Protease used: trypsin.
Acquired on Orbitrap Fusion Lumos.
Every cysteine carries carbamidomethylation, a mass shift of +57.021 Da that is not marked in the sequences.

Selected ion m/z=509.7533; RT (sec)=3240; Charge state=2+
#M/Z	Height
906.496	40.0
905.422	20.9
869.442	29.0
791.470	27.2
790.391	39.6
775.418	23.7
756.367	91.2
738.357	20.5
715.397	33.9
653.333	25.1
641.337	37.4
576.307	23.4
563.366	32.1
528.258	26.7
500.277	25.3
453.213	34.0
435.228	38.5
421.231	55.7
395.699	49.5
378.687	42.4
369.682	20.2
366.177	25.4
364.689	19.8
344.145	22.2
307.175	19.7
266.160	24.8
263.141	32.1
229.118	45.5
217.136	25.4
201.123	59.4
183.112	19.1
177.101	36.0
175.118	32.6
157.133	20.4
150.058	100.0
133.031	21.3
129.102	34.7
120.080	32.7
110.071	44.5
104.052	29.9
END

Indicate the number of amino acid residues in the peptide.
The peptide is 8 residues long.

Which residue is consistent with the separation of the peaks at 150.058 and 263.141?
The gap is 113.083, which matches leucine or isoleucine (L/I), residue mass 113.084.

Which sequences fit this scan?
{"LDHKFDLM": "confident, 99%"}

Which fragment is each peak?
imm(M) at 104.052; imm(H) at 110.071; imm(F) at 120.080; y1 at 150.058; a2 at 201.123; b2 at 229.118; y2 at 263.141; int HK at 266.160; b3 at 366.177; b6-H2O++ at 369.682; b6++ at 378.687; y6++ at 395.699; b7++ at 435.228; y7++ at 453.213; int DHKF at 528.258; b5 at 641.337; y5 at 653.333; b6-H2O at 738.357; b6 at 756.367; y6 at 790.391; b7 at 869.442; y7 at 905.422

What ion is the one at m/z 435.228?
The ion b7++ gives the peak at m/z 435.228; it corresponds to the first 7 residues (LDHKFDL), charge 2+.

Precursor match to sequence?
From the calculated m/z, 509.7550, an error of -3.2 ppm follows.